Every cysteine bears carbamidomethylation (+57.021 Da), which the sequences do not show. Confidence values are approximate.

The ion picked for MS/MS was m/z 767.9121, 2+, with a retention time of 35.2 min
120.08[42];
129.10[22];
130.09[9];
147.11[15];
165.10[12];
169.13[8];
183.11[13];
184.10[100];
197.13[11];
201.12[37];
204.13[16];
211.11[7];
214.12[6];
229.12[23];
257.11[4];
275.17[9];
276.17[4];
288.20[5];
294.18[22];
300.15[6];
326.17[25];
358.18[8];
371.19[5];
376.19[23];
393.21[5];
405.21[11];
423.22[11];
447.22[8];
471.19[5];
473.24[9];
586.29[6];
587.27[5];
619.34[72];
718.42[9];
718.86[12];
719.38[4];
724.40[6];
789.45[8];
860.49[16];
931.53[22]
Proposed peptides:
#1 EVFK[+100.0160]AAAVPVEFK - firm, 99%
Modified residues: succinylation on K4 | Formula: C73H111N15O21 | Error: +1.1 ppm | Share of listed intensity explained: 69% | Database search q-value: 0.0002 | Species: Mus musculus | Order not shown by the fragments: E1-V2, P9-V10
Explained peaks:
147.11 → y1 +K
294.18 → y2 +F
423.22 → y3 +E
619.34 → y5 +PV
718.42 → y6 +V
789.45 → y7 +A
860.49 → y8 +A
931.53 → y9 +A
229.12 → b2 +EV
376.19 → b3 +F
129.10 → y1-H2O
130.09 → y1-NH3
276.17 → y2-H2O
405.21 → y3-H2O
211.11 → b2-H2O
358.18 → b3-H2O
586.29 → b4-H2O
587.27 → b4-NH3
201.12 → a2
169.13 → VP-CO internal
197.13 → VP internal
214.12 → AAA internal
300.15 → K[+100.0160]A internal
326.17 → PVE internal
371.19 → K[+100.0160]AA internal
473.24 → PVEF internal
120.08 → imm F

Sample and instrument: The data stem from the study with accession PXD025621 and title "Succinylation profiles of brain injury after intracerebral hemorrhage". Biological source: Mus musculus. Recorded for this sample: strain: C57BL/6; material: brain tissue; treatment: sham (saline injection); time: 3 days after surgery; extract: succinyllysine-enriched peptides. The digest was prepared with trypsin. The instrument was Q Exactive HF, and the fragmentation method was HCD.